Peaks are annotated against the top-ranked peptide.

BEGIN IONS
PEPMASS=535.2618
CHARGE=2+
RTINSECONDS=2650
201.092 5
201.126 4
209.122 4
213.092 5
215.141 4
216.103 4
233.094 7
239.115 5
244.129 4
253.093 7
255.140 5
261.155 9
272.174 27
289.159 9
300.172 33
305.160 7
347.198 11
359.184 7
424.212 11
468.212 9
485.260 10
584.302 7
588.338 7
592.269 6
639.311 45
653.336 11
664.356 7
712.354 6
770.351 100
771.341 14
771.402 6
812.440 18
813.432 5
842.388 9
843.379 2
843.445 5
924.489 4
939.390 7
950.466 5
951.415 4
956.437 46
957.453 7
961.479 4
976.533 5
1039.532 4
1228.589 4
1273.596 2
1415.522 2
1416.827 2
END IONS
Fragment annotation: 261.16 -> y2 +NK | 424.21 -> y3 +Y | 639.31 -> y5 +SQ | 770.35 -> y6 +M | 956.44 -> y7 +W | 300.17 -> b2 +LW | 244.13 -> y2-NH3 | 939.39 -> y7-NH3 | 272.17 -> a2
Assignment: LWMSQYNK (0.99)
Elemental formula: C49H72N12O13S; Calculated mass: 1068.5063 Da; Precursor mass error: +2.6 ppm; Matched intensity: 53%; Bond coverage: 5 of 7; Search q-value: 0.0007; Source protein: Pro-cathepsin H (ctsh, A0A060YPS5); Precursor neutral mass: 1068.509 Da; Order not shown by the fragments: S4-Q5, N7-K8

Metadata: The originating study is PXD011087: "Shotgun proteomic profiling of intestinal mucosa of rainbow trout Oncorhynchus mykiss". Sample source (organism): Oncorhynchus mykiss. Sample conditions: material: posterior intestinal mucosa; treatment: Yersinia ruckeri biotype 2 (A7959-11) bath exposure; time: 3 days post exposure; extract: FASP tryptic digest. Protease: trypsin. For these measurements the instrument was TripleTOF 5600.